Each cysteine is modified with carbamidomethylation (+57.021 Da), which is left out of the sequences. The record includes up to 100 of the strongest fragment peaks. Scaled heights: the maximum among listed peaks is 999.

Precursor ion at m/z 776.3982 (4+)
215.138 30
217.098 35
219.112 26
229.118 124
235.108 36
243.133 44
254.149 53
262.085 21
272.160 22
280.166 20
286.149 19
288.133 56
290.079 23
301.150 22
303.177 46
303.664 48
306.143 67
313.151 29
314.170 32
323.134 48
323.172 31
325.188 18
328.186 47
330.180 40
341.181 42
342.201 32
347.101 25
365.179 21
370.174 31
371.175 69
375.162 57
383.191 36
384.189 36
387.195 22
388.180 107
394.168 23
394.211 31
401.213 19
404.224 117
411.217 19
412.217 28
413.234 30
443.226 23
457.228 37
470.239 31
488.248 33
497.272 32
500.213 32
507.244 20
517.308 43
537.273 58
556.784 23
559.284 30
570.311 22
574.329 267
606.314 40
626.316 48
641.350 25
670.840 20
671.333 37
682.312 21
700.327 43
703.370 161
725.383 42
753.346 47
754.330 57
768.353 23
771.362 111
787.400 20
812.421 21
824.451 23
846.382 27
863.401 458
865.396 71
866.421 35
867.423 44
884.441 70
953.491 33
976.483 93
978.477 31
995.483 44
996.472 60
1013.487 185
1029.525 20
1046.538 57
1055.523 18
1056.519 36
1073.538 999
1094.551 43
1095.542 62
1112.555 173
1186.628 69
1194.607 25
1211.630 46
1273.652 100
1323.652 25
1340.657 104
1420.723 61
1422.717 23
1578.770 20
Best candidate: VSNSPSQAIEVVELASAFSLPICEGLTQR
ID confidence: almost certain
Modifications: only the fixed ones
Monoisotopic mass: 3101.5703 Da
Precursor mass error: -2.1 ppm
Cleavages seen: 20 of 28
Source protein: Small ribosomal subunit protein mS39 (PTCD3, Q96EY7)
Order not fixed by the main ion series: V1-N3, P5-Q7, L14-A17, Q28-R29
Annotated peaks:
m/z 1073.538: y9
m/z 863.401: y7
m/z 574.329: y5
m/z 1013.487: b10
m/z 1112.555: b11
m/z 703.370: y6
m/z 229.118: internal-EV
m/z 404.224: y3
m/z 771.362: b8
m/z 388.180: b4
m/z 1340.657: b13
m/z 1273.652: y11
m/z 976.483: y8
m/z 884.441: b9
m/z 371.175: internal-PIC
m/z 1186.628: y10
m/z 306.143: internal-SAF
m/z 1420.723: y12
m/z 537.273: y9++
m/z 754.330: b8-NH3
m/z 288.133: internal-SAF-H2O
m/z 254.149: internal-LAS-H2O
m/z 626.316: internal-PSQAIE
m/z 328.186: internal-EVV
m/z 753.346: b8-H2O
m/z 1211.630: b12
m/z 303.177: y2
m/z 867.423: b9-NH3
m/z 243.133: internal-IE
m/z 995.483: b10-H2O
m/z 1094.551: b11-H2O
m/z 517.308: y4
m/z 700.327: b7
m/z 457.228: internal-EVVE
m/z 384.189: internal-PSQA
m/z 235.108: internal-FS
m/z 1056.519: y9-NH3
m/z 217.098: internal-FS-H2O
m/z 500.213: internal-PICE
m/z 314.170: internal-AIE
m/z 342.201: internal-IEV
m/z 497.272: internal-PSQAI
m/z 370.174: b4-H2O
m/z 215.138: internal-LT
m/z 313.151: internal-PSQ
m/z 846.382: y7-NH3
m/z 219.112: internal-AF
m/z 347.101: internal-CEG
m/z 1194.607: b12-NH3
m/z 290.079: internal-CE
m/z 387.195: y3-NH3
m/z 301.150: b3
m/z 272.160: internal-LAS
m/z 262.085: internal-CE-CO
m/z 682.312: b7-H2O
m/z 286.149: y2-NH3
m/z 1055.523: y9-H2O

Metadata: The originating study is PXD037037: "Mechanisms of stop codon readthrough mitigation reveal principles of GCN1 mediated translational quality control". The study covers Caenorhabditis elegans and Homo sapiens. The proteins underwent trypsin digestion. Precursors were fragmented using HCD; instrument: Q Exactive HF.